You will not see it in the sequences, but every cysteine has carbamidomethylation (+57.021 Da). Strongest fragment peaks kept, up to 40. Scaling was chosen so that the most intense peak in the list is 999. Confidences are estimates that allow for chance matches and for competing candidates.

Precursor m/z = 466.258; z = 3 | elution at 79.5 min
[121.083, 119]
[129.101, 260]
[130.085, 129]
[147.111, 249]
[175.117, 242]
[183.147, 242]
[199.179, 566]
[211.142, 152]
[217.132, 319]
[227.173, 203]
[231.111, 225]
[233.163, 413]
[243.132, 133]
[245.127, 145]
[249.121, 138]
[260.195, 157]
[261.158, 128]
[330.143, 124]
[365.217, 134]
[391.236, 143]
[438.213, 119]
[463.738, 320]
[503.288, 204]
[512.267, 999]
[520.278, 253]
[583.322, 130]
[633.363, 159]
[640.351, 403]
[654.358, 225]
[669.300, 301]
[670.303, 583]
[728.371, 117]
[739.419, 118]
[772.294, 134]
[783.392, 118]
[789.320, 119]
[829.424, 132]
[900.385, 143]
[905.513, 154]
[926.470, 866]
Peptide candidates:
* LLFPPTYKFDR - firm
Formula: C69H101N15O16
Theoretical neutral mass: 1395.7551 Da
Matched intensity: 35%
Backbone bonds with an ion: 6 of 10
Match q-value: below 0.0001
Protein match: Inositol polyphosphate 5-phosphatase K (INPP5K, Q9BT40)
Location: 241-251
Order taken from the database: Y7-D10
Ion assignments:
175.117  y1 +R
728.371  y5
829.424  y6 +T
926.470  y7 +P
463.738  y7^2+
512.267  y8^2+ +P
227.173  b2 +LL
199.179  a2

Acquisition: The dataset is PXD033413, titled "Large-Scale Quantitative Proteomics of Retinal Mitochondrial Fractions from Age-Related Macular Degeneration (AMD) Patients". The analysed material came from Homo sapiens. Sample conditions: material: retinal pigment epithelium, organelle-enriched fraction; clinical group: early AMD (Minnesota Grading System stage 2). Protease used: trypsin. The peptides were measured on Orbitrap Fusion Lumos.